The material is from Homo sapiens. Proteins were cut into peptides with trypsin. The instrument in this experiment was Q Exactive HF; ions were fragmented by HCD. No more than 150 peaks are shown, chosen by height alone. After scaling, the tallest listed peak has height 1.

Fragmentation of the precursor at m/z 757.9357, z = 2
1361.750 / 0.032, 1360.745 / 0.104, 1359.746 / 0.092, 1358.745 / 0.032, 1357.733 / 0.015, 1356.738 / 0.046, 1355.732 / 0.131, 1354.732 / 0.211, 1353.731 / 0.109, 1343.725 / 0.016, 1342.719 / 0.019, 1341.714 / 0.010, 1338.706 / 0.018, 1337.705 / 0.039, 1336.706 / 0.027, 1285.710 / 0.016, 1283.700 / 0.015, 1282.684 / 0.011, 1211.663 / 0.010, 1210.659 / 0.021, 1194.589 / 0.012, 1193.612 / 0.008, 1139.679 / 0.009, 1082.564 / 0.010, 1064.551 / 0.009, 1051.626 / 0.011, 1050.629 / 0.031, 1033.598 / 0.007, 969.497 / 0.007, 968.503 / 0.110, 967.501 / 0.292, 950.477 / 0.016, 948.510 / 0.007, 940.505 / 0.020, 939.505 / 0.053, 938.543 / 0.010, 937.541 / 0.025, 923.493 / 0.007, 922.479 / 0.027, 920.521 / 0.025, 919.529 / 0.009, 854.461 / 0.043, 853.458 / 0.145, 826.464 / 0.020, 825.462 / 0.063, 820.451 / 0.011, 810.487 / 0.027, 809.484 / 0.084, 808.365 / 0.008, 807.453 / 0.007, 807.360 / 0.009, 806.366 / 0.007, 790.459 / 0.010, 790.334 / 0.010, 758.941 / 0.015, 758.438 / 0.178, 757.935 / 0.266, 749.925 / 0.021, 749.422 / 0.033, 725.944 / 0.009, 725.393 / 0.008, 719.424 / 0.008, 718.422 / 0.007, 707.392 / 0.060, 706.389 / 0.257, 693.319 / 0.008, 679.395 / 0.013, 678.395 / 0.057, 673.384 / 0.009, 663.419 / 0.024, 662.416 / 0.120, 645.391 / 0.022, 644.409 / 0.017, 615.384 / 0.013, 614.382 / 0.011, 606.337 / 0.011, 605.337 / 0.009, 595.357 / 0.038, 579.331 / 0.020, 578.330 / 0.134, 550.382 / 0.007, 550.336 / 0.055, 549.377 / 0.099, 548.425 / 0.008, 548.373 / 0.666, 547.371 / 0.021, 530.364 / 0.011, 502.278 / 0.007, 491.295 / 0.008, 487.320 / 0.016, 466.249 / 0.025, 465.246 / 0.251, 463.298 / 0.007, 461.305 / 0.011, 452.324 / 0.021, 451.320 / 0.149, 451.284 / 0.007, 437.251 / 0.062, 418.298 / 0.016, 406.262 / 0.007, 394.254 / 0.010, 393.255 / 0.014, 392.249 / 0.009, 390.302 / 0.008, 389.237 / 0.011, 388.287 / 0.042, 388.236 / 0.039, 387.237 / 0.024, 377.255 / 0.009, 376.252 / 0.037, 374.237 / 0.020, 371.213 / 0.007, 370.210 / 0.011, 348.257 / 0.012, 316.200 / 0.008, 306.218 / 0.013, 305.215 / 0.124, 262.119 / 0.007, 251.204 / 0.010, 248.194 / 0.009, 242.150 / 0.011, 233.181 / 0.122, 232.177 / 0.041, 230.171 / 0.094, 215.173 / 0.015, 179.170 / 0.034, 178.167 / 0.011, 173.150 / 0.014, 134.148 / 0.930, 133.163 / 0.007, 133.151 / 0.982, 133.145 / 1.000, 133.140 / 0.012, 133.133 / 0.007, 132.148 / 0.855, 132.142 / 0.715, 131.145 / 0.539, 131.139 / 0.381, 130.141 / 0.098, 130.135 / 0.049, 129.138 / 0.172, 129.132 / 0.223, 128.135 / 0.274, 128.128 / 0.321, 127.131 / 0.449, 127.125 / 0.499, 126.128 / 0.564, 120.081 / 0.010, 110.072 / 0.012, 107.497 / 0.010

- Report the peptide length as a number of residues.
  Residue count: 7.

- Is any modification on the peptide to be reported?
  Yes, this peptide has a TMTpro tag on the N-terminus, carbamidomethylation on C1 and a TMTpro tag on K7.

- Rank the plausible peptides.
  [+304.2071]-C[+57.0215]LQFNPK[+304.2071], probability 0.99

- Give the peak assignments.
  tag reporter 133.145, tag reporter 133.151, tag reporter 134.148, tag reporter 132.148, tag reporter 132.142, y2 548.373, tag reporter 126.128, tag reporter 131.145, tag reporter 127.125, tag reporter 127.131, tag reporter 131.139, tag reporter 128.128, b5 967.501, tag reporter 128.135, p 2+ 757.935, b3 706.389, b1 465.246, tag reporter 129.132, p 2+ isotope 758.438, tag reporter 129.138, y1 451.320, b4 853.458, b2 578.330, whole tag 305.215, y3 662.416, b5 isotope 968.503, y2 isotope 549.377, tag reporter 130.141, y4 809.484, a4 825.462, a1 437.251, b3 isotope 707.392, a3 678.395, a2 550.336, a5 939.505, tag reporter 130.135, b4 isotope 854.461, p-NH3 2+ 749.422, y6 1050.629, y4 isotope 810.487, y5 937.541, b1 isotope 466.249, y5-NH3 920.521, y3 isotope 663.419, y3-NH3 645.391, p-NH3 2+ isotope 749.925, y1 isotope 452.324, a4 isotope 826.464, a5 isotope 940.505, b2 isotope 579.331, y3-H2O 644.409, b5-NH3 950.477, p 2+ 2nd isotope 758.941, whole tag isotope 306.218, a3 isotope 679.395, tag reporter 133.140, internal LQ 242.150, y6 isotope 1051.626, y2-H2O 530.364, imm F 120.081, y5 isotope 938.543, b6 1064.551, y6-NH3 1033.598, internal FN 262.119, y2 2nd isotope 550.382

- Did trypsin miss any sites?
  None present.

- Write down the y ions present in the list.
  y1, y2, y3, y4, y5 and y6.

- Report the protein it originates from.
  WD repeat-containing protein 82 (WDR82, Q6UXN9), residues 287 to 293.

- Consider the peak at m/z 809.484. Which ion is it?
  Peak at m/z 809.484, assigned y4: the last 4 residues (FNPK), charge 1+.